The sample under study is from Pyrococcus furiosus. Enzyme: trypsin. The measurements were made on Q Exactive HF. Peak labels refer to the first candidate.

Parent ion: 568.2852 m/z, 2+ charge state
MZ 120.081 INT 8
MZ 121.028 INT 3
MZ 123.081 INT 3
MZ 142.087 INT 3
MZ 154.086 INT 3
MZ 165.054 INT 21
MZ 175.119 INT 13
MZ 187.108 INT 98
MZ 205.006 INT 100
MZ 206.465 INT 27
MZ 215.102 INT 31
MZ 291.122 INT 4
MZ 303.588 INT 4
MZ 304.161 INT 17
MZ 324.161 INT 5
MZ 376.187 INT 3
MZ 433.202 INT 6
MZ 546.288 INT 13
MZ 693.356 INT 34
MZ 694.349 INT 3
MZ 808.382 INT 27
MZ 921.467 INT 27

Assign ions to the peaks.
y1: 175.119
y2: 304.161
y3: 433.202
y4: 546.288
y5: 693.356
y6: 808.382
y7: 921.467
b2: 215.102
a2: 187.108
internal-LDF: 376.187
Imm-F: 120.081

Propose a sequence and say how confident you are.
{"DVLDFLEER": 0.99}

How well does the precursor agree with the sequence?
The calculated m/z comes out at 568.2851, for an error of +0.1 ppm.